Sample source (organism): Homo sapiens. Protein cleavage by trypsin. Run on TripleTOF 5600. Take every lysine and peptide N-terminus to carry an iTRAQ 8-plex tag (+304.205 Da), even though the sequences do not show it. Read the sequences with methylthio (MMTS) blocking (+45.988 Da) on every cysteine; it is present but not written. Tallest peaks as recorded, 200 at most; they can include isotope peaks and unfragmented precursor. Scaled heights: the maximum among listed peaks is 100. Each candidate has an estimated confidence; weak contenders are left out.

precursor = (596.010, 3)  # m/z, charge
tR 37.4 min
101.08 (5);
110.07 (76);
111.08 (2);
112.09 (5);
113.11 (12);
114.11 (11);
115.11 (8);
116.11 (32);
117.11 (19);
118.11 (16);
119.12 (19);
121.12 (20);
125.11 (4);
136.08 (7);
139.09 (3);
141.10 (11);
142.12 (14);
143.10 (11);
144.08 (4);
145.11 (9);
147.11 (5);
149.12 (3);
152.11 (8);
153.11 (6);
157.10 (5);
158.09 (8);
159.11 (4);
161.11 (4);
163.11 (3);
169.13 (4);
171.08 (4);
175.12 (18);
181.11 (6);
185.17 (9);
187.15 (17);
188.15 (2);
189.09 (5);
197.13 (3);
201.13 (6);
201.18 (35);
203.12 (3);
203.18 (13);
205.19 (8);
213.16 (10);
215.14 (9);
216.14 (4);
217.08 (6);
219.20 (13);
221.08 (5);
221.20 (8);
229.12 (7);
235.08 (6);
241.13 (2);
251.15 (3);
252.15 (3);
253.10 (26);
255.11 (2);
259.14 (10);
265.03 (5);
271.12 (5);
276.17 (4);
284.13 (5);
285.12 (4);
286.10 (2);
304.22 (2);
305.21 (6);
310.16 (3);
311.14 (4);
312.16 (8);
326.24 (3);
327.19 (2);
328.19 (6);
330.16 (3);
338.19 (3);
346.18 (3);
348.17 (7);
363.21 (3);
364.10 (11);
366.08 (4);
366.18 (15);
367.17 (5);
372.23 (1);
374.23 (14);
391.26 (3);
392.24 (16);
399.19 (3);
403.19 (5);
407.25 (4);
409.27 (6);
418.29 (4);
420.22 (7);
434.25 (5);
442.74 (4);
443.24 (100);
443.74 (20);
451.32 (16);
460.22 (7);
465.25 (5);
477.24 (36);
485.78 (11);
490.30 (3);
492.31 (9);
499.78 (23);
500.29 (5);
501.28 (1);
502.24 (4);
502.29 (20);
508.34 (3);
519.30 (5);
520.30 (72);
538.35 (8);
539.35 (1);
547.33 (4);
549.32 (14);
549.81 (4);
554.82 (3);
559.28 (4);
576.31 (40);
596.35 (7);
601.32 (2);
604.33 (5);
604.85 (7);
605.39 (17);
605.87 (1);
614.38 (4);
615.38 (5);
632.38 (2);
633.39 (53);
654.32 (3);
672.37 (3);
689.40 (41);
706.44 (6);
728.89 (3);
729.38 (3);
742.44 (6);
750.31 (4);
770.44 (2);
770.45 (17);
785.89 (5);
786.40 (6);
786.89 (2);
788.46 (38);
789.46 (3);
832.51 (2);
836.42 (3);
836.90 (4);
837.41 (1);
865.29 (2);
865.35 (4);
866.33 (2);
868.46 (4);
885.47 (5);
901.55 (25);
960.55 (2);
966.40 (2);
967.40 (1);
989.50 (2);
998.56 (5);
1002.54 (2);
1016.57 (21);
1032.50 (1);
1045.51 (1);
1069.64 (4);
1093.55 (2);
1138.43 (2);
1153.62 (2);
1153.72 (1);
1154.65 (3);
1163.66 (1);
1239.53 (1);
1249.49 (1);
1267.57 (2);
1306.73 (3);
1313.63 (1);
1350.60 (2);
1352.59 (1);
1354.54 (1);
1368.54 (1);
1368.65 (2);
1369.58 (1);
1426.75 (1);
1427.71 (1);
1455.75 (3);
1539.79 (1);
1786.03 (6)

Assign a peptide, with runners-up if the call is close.
SQIHDIVLVGGSTR
Chance of being right: 0.99
Alternative assignments: none

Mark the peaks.
110.07 → imm. H
111.08 → imm. H M+1
112.09 → imm. R-17
113.11 → reporter
114.11 → reporter
115.11 → reporter
116.11 → reporter
117.11 → reporter
118.11 → reporter
119.12 → reporter
121.12 → reporter
157.10 → internal-VG
158.09 → y1-17
171.08 → internal-ST-18
175.12 → y1
189.09 → internal-ST
201.13 → internal-DI-28
229.12 → internal-DI
251.15 → internal-IH
259.14 → y2-17
276.17 → y2
326.24 → internal-IVL
328.19 → internal-DIV
392.24 → b1
403.19 → y4-17
420.22 → y4
443.24 → b5^2
443.74 → b5^2 M+1
460.22 → y5-17
465.25 → internal-HDIV
477.24 → y5
492.31 → a2
499.78 → b6^2
500.29 → b6^2 M+1
502.29 → b2-18
520.30 → b2
549.32 → b7^2
559.28 → y6-17
576.31 → y6
605.39 → a3
605.87 → b8^2
615.38 → b3-18
633.39 → b3
672.37 → y7-17
689.40 → y7
770.45 → b4
788.46 → y8
789.46 → y8 M+1
868.46 → b5-17
885.47 → b5
901.55 → y9
998.56 → b6
1016.57 → y10
1153.62 → y11

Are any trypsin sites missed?
No site was missed.

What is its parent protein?
Heat shock cognate 71 kDa protein (HSPA8, P11142), residues 329 to 342.

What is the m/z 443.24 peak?
m/z 443.24, ion b5^2, the first 5 residues (SQIHD), charge 2+.